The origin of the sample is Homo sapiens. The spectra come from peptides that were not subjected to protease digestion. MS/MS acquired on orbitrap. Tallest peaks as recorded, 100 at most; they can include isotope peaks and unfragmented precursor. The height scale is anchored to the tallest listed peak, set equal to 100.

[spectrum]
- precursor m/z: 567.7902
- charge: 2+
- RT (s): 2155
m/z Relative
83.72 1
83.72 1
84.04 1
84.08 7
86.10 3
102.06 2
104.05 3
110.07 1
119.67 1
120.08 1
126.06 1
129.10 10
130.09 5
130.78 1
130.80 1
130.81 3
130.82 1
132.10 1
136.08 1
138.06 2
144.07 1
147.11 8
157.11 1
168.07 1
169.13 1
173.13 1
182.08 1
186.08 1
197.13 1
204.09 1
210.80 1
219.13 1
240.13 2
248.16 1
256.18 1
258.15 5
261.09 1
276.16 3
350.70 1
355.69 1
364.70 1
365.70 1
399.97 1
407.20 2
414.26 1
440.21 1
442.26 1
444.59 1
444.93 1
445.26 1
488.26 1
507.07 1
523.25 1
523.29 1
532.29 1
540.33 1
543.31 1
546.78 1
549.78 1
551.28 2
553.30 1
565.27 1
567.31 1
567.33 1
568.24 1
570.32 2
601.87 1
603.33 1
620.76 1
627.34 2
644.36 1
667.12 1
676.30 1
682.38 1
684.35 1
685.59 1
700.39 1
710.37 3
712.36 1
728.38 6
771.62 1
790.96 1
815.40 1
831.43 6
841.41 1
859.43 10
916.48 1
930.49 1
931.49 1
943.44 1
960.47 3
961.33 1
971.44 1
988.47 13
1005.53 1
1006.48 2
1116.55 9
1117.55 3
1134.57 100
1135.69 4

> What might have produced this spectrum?
#1 RVWQGTMEK - 0.99

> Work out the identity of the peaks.
m/z 84.04: immonium E-H2O
m/z 84.08: immonium K-NH3
m/z 102.06: immonium E
m/z 104.05: immonium M
m/z 129.10: y1-H2O
m/z 130.09: y1-NH3
m/z 147.11: y1
m/z 256.18: b2
m/z 258.15: y2-H2O
m/z 276.16: y2
m/z 355.69: b6-H2O++
m/z 364.70: b6++
m/z 407.20: y3
m/z 414.26: a3
m/z 442.26: b3
m/z 565.27: y5
m/z 570.32: b4
m/z 627.34: b5
m/z 676.30: y6-NH3
m/z 700.39: a6
m/z 710.37: b6-H2O
m/z 728.38: b6
m/z 831.43: a7
m/z 841.41: b7-H2O
m/z 859.43: b7
m/z 960.47: a8
m/z 971.44: b8-NH3
m/z 988.47: b8
m/z 1134.57: p

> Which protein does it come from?
Inositol-trisphosphate 3-kinase B (ITPKB, P27987), residues 507 to 515.

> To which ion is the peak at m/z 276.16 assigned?
The ion y2 gives the peak at m/z 276.16; it corresponds to the last 2 residues (EK), charge 1+.

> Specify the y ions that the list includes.
y1, y2, y3 and y5.

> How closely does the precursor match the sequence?
theoretical_mz=567.7899; error=+0.6 ppm.